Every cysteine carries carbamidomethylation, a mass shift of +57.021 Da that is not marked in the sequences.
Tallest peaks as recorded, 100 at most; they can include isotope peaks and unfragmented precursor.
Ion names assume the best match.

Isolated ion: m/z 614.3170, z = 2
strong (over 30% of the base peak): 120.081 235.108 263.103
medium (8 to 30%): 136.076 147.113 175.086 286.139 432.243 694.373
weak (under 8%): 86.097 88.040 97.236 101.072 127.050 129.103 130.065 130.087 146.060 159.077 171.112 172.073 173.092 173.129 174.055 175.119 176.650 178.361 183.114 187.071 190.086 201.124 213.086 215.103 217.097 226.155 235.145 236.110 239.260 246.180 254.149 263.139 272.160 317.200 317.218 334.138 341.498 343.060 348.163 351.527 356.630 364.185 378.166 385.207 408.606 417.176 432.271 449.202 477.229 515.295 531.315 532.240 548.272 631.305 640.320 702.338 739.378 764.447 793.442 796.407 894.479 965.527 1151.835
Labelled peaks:
147.113: y1
246.180: y2
317.218: y3
432.243: y4
531.315: y5
694.373: y6
793.442: y7
894.479: y8
965.527: y9
263.103: b2
334.138: b3
129.103: y1-H2O
130.087: y1-NH3
417.176: b4-H2O
88.040: a1
235.108: a2
159.077: int. DA-CO
171.112: int. AV
173.092: int. AT
173.129: int. TV-CO
183.114: int. TV-H2O
187.071: int. DA
201.124: int. TV
215.103: int. VD
235.145: int. VY-CO
254.149: int. ATV-H2O
263.139: int. VY
272.160: int. ATV
286.139: int. VDA
364.185: int. TVY
378.166: int. YVD
385.207: int. VDAV
449.202: int. YVDA
477.229: int. VYVD
120.081: imm F
136.076: imm Y
236.110: a2 isotope
Potential peptides:
1) DFATVYVDAVK: 0.99
Formula: C57H86N12O18 | Error: +0.9 ppm | Protein: Apolipoprotein A-I (Apoa1, P04639) | Location: 36-46 | Observed mass: 1226.619 Da | Order not fixed by the main ion series: D1-F2

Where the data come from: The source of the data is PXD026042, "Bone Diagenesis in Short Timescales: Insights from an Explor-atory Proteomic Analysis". The sample was obtained from Rattus rattus. Recorded for this sample: material: limb bone; extract: acid-insoluble guanidine hydrochloride extract. The peptides result from digestion with trypsin. Measured on Q Exactive HF.